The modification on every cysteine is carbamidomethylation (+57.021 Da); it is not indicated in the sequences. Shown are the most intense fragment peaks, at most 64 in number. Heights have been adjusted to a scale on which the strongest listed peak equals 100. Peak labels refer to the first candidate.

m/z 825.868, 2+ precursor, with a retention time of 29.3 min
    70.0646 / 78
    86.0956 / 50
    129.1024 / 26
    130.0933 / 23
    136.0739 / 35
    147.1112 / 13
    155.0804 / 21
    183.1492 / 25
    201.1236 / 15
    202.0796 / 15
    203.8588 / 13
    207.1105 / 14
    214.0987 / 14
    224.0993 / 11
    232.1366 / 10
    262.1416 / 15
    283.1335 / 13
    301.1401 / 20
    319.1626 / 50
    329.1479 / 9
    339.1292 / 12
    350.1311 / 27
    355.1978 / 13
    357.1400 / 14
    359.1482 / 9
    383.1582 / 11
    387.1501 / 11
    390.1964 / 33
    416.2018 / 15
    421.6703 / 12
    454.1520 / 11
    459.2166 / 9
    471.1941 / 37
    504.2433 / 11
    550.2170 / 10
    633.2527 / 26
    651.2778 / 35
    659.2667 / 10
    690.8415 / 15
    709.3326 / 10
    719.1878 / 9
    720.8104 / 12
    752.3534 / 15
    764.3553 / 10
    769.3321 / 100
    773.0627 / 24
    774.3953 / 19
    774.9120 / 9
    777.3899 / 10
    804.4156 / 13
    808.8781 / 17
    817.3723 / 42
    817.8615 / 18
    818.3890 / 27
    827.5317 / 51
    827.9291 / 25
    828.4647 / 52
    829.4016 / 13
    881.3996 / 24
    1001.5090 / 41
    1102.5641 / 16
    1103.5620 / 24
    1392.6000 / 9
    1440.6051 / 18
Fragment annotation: 147.11 -> y1, 262.14 -> y2, 319.16 -> y3, 390.20 -> y4, 504.24 -> y5, 752.35 -> y7, 881.40 -> y8, 1440.61 -> y13, 720.81 -> y13²⁺, 769.33 -> y14²⁺, 355.20 -> b4, 129.10 -> y1-H2O, 183.15 -> a2, 817.37 -> p-NH3²⁺, 357.14 -> int. PGSD, 70.06 -> imm. P, 86.10 -> imm. L/I
Possible identities:
1) LPGSDNWETFNAGDK, probability 99%
Modifications: none; Elemental formula: C72H103N19O26; Explained intensity: 39%; Cleavages seen: 10 of 14; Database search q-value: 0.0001; Organism: Pseudomonas taiwanensis

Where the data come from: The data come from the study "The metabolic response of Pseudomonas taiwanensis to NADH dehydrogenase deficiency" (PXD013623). Source species: Pseudomonas taiwanensis. Cells sampled at OD600 0.5, 2.5 and after glucose depletion; proteins extracted from biomass and prepared for shotgun proteomics by a published protocol; LC-MS on an Agilent 6550 iFunnel Q-TOF. Experimental condition: strain: VLB120; material: cells. The protease used was trypsin. The mass spectrometer was 6550 iFunnel Q-TOF LC/MS.